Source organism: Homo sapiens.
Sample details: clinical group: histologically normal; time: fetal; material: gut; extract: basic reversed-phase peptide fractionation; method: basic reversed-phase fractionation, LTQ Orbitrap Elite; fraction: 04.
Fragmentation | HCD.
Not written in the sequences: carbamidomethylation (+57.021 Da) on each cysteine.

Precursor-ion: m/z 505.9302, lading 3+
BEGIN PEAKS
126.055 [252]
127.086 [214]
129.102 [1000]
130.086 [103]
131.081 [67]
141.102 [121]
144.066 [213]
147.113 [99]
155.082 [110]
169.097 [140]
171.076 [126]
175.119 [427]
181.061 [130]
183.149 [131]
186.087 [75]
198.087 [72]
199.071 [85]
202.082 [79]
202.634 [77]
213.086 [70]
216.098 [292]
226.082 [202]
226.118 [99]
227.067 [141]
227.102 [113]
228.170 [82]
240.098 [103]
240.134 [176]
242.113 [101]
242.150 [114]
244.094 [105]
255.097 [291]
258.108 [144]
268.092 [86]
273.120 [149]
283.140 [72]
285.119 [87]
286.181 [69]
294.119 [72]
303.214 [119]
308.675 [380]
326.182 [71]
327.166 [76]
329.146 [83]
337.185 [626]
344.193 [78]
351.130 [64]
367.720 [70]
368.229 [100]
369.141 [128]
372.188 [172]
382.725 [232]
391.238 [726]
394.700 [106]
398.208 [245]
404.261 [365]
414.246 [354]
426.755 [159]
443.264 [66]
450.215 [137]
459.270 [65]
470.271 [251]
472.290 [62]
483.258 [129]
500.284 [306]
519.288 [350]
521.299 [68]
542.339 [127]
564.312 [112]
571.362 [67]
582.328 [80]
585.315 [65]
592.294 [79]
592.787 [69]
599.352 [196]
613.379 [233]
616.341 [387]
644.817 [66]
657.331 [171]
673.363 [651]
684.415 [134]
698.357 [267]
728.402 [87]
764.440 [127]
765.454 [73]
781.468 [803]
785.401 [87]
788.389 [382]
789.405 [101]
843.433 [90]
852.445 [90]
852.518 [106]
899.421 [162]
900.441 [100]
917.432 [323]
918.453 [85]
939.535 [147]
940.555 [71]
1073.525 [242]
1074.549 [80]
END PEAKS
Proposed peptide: KVSQGVEDGPDTKR
Estimated probability: 99%
Molecular formula: C62H106N20O24
Monoisotopic mass: 1514.7689 Da
Precursor error: -0.1 ppm
Matched intensity: 36%
Bond coverage: 11 of 13
Source protein: SUMO-activating enzyme subunit 1 (SAE1, Q9UBE0)
Residues: 183-196
Neutral mass: 1514.769 Da
Order not shown by the fragments: K1-V2, S3-Q4
Fragment matches:
175.119: y1+
202.634: y3++
228.170: b2+
273.120: int SQG
303.214: y2+
308.675: y5++
337.185: y6++
372.188: int VSQG
394.700: y7++
404.261: y3+
443.264: b4+
450.215: y8-H2O++
472.290: a5+
483.258: b5-NH3+
500.284: b5+
519.288: y4+
582.328: b6-NH3+
592.294: y11-H2O++
592.787: y11-NH3++
599.352: b6+
616.341: y5+
644.817: y12++
673.363: y6+
728.402: b7+
788.389: y7+
899.421: y8-H2O+
900.441: b9+
917.432: y8+
1073.525: y10+